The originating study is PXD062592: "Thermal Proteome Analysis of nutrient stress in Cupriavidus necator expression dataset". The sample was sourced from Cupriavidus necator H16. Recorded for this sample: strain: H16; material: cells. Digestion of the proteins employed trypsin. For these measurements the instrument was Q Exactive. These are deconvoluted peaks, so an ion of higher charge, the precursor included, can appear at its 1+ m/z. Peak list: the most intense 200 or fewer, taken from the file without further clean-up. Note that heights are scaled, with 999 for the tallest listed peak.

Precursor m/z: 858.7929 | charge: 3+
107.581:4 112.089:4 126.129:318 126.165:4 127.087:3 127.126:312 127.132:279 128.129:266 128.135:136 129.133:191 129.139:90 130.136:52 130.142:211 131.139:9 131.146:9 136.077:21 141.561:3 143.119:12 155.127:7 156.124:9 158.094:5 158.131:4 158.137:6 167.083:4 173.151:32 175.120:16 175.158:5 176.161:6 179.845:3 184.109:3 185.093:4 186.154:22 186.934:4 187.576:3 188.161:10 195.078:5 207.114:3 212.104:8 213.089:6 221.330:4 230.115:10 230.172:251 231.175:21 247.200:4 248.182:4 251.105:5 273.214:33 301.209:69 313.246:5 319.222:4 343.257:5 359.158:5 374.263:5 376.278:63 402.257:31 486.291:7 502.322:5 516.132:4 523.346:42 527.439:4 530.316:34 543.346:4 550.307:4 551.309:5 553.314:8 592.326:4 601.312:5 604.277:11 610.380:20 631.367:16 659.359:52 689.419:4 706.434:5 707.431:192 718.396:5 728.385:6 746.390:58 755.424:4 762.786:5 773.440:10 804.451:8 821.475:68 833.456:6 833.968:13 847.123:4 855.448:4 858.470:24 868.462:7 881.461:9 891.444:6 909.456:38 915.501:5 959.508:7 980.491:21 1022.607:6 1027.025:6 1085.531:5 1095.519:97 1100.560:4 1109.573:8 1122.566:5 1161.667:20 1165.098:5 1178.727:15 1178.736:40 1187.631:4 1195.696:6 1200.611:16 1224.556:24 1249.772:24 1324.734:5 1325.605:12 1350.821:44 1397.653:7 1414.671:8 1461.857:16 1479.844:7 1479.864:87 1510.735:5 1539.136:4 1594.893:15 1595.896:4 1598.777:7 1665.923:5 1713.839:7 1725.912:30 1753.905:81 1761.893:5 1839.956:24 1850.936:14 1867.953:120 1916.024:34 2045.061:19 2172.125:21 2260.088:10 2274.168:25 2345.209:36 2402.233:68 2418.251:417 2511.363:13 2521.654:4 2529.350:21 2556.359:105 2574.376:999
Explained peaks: 376.278 -> y1 +K[TMT6plex] | 523.346 -> y2 +F | 610.380 -> y3 +S | 707.431 -> y4 +P | 821.475 -> y5 +N | 1178.727 -> y6 +K[TMT6plex] | 1249.772 -> y7 +A | 1350.821 -> y8 +T | 1479.864 -> y9 +E | 1594.893 -> y10 +D | 1665.923 -> y11 +A | 1916.024 -> y13 +SY | 2045.061 -> y14 +E | 2274.168 -> y16 +TQ | 301.209 -> b1 +[TMT6plex]-A | 402.257 -> b2 +T | 530.316 -> b3 +Q | 659.359 -> b4 +E | 746.390 -> b5 +S | 909.456 -> b6 +Y | 980.491 -> b7 +A | 1095.519 -> b8 +D | 1224.556 -> b9 +E | 1325.605 -> b10 +T | 1753.905 -> b12 +AK[TMT6plex] | 1867.953 -> b13 +N | 689.419 -> y4-H2O | 804.451 -> y5-NH3 | 1461.857 -> y9-H2O | 728.385 -> b5-H2O | 891.444 -> b6-H2O | 1850.936 -> b13-NH3 | 273.214 -> a1 | 374.263 -> a2 | 502.322 -> a3 | 631.367 -> a4 | 718.396 -> a5 | 881.461 -> a6 | 1725.912 -> a12 | 1839.956 -> a13 | 2574.376 -> parent | 359.158 -> internal TQE | 543.346 -> internal AK[TMT6plex]N | 136.077 -> imm Y | 230.172 -> whole tag | 126.129 -> reporter | 127.126 -> reporter | 127.132 -> reporter | 128.129 -> reporter | 128.135 -> reporter | 129.133 -> reporter | 129.139 -> reporter | 130.136 -> reporter | 130.142 -> reporter | 131.139 -> reporter | 131.146 -> reporter | 231.175 -> whole tag 13C | 1595.896 -> y10 13C
Proposed sequence: [TMT6plex]-ATQESYADETAK[TMT6plex]NPSFK[TMT6plex]
Posterior probability: 99%
Precursor mass error: -0.5 ppm | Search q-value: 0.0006 | Observed mass: 2573.357 Da | Order taken from the database: none